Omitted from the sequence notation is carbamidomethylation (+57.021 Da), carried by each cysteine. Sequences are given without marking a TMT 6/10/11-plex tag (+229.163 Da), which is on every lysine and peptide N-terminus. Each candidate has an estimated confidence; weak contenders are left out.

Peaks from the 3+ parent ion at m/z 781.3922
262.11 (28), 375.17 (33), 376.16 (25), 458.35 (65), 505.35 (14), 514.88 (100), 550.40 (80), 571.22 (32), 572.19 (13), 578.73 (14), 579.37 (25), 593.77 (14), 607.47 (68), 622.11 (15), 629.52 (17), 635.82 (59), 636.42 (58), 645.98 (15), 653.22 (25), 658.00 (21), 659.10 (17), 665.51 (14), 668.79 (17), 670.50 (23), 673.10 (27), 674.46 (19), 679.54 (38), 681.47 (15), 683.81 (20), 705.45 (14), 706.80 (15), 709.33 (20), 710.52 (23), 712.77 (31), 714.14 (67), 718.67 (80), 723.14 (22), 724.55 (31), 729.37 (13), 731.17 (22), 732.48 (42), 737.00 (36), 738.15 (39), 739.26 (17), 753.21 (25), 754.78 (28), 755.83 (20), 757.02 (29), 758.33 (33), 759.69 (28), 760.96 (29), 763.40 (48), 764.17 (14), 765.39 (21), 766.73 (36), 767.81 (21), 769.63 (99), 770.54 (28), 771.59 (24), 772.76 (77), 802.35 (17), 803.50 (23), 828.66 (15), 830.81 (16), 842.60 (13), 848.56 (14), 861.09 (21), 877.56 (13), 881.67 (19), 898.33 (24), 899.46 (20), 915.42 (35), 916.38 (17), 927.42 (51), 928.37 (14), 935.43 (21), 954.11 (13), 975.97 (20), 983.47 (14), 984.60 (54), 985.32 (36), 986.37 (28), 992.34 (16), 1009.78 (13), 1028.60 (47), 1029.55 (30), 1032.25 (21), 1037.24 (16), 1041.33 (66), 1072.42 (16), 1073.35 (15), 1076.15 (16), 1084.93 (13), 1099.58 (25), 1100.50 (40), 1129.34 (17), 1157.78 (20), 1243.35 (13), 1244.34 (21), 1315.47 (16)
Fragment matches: nothing assigned
Leading candidate: unassigned
Precursor neutral mass: 2341.155 Da

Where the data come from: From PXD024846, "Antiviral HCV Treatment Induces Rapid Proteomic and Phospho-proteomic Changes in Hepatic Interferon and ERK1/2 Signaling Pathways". The sample comes from Homo sapiens. Sample conditions: material: liver biopsy; clinical group: chronic hepatitis C virus infection; treatment: before and after direct-acting antiviral therapy mixed in TMT plex. Run on Orbitrap Fusion. Fragment tolerance: 0.5 m/z.